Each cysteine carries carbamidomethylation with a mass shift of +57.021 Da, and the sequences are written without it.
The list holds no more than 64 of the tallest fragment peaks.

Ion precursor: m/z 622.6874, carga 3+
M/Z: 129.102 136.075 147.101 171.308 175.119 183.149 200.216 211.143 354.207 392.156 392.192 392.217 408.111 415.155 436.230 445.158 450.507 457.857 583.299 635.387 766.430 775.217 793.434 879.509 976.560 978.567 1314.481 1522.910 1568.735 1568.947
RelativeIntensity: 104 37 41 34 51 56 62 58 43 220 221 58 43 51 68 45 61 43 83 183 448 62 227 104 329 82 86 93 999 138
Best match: NLAHFPLPPIMSLLFR
Confidence: high, 99%
Molecular formula: C90H140N22O19S
Calculated mass: 1865.0386 Da
Bond coverage: 8 of 15
Protein's organism: Schistosoma mansoni
Observed mass: 1865.040 Da
Residues the ladder does not order: N1-H4, P6-L7, S12-F15
Peak assignments: 766.43 [y(6)]; 976.56 [y(8)]; 793.43 [b(7)]; 635.39 [y(5)]; 879.51 [y(7)]; 583.30 [b(5)]; 436.23 [b(4)]; 175.12 [y(1)]

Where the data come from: The sample derives from Schistosoma mansoni. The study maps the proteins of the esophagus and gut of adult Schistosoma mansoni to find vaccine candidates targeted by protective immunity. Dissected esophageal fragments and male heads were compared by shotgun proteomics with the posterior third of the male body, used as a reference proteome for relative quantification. Conditions of this sample: material: esophageal fragment; time: adult, 45 days after mouse infection. Peptides were produced with trypsin as the protease.